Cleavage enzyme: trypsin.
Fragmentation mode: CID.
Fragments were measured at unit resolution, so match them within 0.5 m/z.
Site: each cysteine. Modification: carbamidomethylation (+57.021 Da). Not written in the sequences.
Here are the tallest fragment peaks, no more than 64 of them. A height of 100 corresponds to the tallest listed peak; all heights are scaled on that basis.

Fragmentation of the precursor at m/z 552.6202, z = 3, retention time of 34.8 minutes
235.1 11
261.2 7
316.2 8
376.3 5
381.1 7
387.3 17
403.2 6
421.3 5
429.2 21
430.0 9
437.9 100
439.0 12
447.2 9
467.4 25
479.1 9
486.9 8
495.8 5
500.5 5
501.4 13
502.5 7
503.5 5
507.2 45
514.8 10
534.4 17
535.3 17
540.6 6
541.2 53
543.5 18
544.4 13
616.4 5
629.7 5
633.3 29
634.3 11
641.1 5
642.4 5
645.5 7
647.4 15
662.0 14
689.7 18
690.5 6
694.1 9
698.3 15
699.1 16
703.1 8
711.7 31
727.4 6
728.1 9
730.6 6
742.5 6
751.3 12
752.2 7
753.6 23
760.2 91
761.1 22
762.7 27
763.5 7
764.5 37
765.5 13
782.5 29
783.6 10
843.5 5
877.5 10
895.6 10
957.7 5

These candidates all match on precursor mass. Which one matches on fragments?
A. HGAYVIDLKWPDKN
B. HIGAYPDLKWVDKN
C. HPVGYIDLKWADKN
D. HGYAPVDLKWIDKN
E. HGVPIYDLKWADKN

Choose C, HPVGYIDLKWADKN. Count of matched b and y ions: 7 for A, 7 for B, 16 for C, 7 for D and 13 for E.

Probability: 99%
What each peak is: 261.2 y2, 376.3 y3, 447.2 y4, 633.3 y5, 437.9 y7²⁺, 662.0 y11²⁺, 711.7 y12²⁺, 760.2 y13²⁺, 507.2 y13³⁺, 235.1 b2, 782.5 b7, 895.6 b8, 641.1 b11²⁺, 698.3 b12²⁺, 762.7 b13²⁺, 316.2 b3-H2O, 764.5 b7-H2O, 877.5 b8-H2O, 753.6 b13-H2O²⁺, 634.3 y5 iso1, 765.5 b7-H2O iso1, 783.6 b7 iso1